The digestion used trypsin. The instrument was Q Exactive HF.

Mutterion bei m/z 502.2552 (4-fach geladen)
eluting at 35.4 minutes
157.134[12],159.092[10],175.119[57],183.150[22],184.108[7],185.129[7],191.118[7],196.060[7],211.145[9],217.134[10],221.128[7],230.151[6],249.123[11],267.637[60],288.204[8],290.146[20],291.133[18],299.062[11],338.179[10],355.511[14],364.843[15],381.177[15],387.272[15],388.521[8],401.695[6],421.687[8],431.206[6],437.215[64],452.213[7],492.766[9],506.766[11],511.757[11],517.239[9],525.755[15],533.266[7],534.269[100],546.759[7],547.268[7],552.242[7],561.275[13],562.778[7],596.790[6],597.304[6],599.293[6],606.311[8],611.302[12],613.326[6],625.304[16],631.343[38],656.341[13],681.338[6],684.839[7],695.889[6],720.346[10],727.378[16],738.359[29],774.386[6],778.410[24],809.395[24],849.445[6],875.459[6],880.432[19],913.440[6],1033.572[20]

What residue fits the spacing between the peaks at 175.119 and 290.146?
The gap comes to 115.027. The residue that fits is aspartate (D), residue mass 115.027.

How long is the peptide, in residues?
The peptide is 18 residues long.

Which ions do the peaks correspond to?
[(175.119, "y1"), (290.146, "y2"), (437.215, "y3"), (534.269, "y4"), (267.637, "y4^2"), (681.338, "y5"), (738.359, "y6"), (809.395, "y7"), (880.432, "y8"), (720.346, "y13^2"), (561.275, "y15^3"), (611.302, "b17^3"), (517.239, "y4-NH3"), (184.108, "a2"), (183.150, "internal PI-CO"), (211.145, "internal PI")]

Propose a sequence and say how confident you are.
NPILEHGDLHAAGFPFDR
How sure: confident, 99%
Next best: none found

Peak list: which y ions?
y1, y2, y3, y4, y5, y6, y7, y8, y13 and y15.